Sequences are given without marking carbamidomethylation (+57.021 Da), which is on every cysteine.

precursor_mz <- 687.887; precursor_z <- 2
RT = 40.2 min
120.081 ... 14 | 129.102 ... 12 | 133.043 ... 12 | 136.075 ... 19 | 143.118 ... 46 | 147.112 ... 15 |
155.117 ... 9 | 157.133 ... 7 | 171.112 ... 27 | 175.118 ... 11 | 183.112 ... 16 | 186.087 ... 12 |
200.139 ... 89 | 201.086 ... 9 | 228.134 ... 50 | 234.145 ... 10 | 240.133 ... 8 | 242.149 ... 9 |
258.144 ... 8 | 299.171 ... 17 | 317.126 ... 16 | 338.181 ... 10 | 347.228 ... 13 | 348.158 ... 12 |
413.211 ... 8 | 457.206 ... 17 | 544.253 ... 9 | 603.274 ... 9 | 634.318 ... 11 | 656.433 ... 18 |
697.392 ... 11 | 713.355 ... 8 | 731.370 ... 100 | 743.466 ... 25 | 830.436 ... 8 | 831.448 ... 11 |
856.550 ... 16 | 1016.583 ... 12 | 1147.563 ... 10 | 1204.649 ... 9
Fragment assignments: 147.112 -> y1 +K, 234.145 -> y2 +S, 347.228 -> y3 +L, 656.433 -> y6 +PLV, 743.466 -> y7 +S, 856.550 -> y8 +L, 1016.583 -> y9 +C, 1204.649 -> y11 +ST, 171.112 -> b2 +AV, 258.144 -> b3 +S, 129.102 -> y1-H2O, 240.133 -> b3-H2O, 143.118 -> a2, 133.043 -> immonium C(cam)
Peptide candidates: {"AVSTCLSPLVLSK": 0.99}
PTMs: only the fixed ones
Molecular formula: C60H107N15O19S
Calculated mass: 1373.7588 Da
Matched intensity: 32%
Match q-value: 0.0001
Residues the ladder does not order: A1-V2, P8-V10

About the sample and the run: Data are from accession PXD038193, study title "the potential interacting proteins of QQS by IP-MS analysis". The material is from Arabidopsis thaliana. Experimental condition: material: anthers; time: flower stage 12-15; genotype: QQS overexpression (35S:QQS-GFP); extract: anti-GFP immunoprecipitation. The sample was digested using trypsin. Fragmentation: HCD; instrument: LTQ.